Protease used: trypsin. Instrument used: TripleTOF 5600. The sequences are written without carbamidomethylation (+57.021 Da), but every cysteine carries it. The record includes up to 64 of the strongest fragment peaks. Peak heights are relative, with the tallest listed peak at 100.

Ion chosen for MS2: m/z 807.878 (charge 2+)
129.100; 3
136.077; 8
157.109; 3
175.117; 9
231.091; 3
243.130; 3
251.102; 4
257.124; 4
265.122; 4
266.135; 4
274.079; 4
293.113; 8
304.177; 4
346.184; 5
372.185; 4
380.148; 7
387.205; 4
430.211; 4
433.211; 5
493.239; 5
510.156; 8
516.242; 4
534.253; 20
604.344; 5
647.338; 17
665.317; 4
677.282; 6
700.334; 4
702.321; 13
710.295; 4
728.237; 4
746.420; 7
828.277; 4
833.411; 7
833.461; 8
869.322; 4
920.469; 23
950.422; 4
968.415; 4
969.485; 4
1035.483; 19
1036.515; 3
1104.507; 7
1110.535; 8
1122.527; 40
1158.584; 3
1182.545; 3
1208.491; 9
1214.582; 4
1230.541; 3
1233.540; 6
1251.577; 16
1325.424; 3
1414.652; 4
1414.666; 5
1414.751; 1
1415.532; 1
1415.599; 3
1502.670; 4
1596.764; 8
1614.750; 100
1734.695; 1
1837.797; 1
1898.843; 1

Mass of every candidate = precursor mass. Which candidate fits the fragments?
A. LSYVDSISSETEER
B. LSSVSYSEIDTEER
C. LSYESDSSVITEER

LSYESDSSVITEER, candidate C. Ion matches (b and y): 7 for A, 5 for B and 12 for C.

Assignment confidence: 0.99
Explained peaks: 175.117 y1; 433.211 y3; 534.253 y4; 647.338 y5; 920.469 y8; 1035.483 y9; 1122.527 y10; 1251.577 y11; 1414.652 y12; 493.239 b4; 968.415 b9; 1182.545 b11; 157.109 y1-H2O; 516.242 y4-H2O; 1104.507 y10-H2O; 1233.540 y11-H2O; 677.282 b6-H2O; 950.422 b9-H2O; 1614.750 precursor; 380.148 int SYE; 136.077 imm(Y)